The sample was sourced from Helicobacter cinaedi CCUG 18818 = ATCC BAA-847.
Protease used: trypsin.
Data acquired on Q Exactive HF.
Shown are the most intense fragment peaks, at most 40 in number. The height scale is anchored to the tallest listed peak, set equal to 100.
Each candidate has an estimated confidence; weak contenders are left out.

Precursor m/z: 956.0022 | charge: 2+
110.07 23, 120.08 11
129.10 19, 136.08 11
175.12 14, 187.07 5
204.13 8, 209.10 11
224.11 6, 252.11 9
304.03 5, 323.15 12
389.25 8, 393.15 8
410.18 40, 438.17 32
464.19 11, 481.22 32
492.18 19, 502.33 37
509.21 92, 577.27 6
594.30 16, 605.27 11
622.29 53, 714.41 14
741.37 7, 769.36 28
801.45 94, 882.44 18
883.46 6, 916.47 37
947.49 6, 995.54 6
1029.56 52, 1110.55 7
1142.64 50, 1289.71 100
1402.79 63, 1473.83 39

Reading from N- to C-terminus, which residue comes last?
R (arginine).

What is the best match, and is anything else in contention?
GENHAIFLLDSPDIITR
ID confidence: almost certain

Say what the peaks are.
immonium H 110.07
immonium F 120.08
y1 175.12
b2 187.07
internal HA 209.10
internal NH-CO 224.11
internal NH 252.11
internal NHA 323.15
y3 389.25
a4 410.18
b4 438.17
a5 481.22
b5-NH3 492.18
y4 502.33
b5 509.21
a6 594.30
b6-NH3 605.27
b6 622.29
y6 714.41
a7 741.37
b7 769.36
y7 801.45
b8 882.44
y8 916.47
parent-NH3++ 947.49
b9 995.54
y9 1029.56
b10 1110.55
y10 1142.64
y11 1289.71
y12 1402.79
y13 1473.83

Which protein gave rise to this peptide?
Tryptophan--tRNA ligase (trpS, A0AAI8QGE4), residues 214 to 230.

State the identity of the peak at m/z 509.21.
For m/z 509.21, the assignment is b5: the first 5 residues (GENHA), charge 1+.